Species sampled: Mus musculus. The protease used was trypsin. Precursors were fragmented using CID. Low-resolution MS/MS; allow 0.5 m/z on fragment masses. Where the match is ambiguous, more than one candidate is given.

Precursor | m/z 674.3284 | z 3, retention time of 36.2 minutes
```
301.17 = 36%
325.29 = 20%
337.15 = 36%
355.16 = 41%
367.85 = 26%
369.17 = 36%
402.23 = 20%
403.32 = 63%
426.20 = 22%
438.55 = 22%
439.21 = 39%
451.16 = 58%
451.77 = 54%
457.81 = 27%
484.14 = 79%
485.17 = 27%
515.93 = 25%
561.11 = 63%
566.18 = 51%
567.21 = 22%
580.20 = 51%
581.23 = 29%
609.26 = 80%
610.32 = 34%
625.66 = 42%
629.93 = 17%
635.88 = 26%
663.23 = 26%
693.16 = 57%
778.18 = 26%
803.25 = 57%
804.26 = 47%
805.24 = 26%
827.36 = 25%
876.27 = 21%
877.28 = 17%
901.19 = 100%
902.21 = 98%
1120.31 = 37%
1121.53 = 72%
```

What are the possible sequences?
{"[+229.1629]-APPAAPAADEPGS[+79.9663]PGGPPR": 0.99}

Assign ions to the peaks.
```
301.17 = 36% [b1]
325.29 = 20% [y7-H3PO4^2]
337.15 = 36% [?]
355.16 = 41% [?]
367.85 = 26% [b6^2]
369.17 = 36% [y3]
402.23 = 20% [y9-H3PO4^2]
403.32 = 63% [?]
426.20 = 22% [y4]
438.55 = 22% [?]
439.21 = 39% [?]
451.16 = 58% [y9^2]
451.77 = 54% [?]
457.81 = 27% [?]
484.14 = 79% [?]
485.17 = 27% [?]
515.93 = 25% [y10^2]
561.11 = 63% [b10^2]
566.18 = 51% [b4]
567.21 = 22% [b4 isotope]
580.20 = 51% [y6]
581.23 = 29% [?]
609.26 = 80% [?]
610.32 = 34% [?]
625.66 = 42% [?]
629.93 = 17% [?]
635.88 = 26% [?]
663.23 = 26% [?]
693.16 = 57% [y14^2]
778.18 = 26% [b16-H3PO4^2]
803.25 = 57% [?]
804.26 = 47% [?]
805.24 = 26% [?]
827.36 = 25% [b16^2]
876.27 = 21% [b8]
877.28 = 17% [?]
901.19 = 100% [y9]
902.21 = 98% [?]
1120.31 = 37% [b10]
1121.53 = 72% [?]
```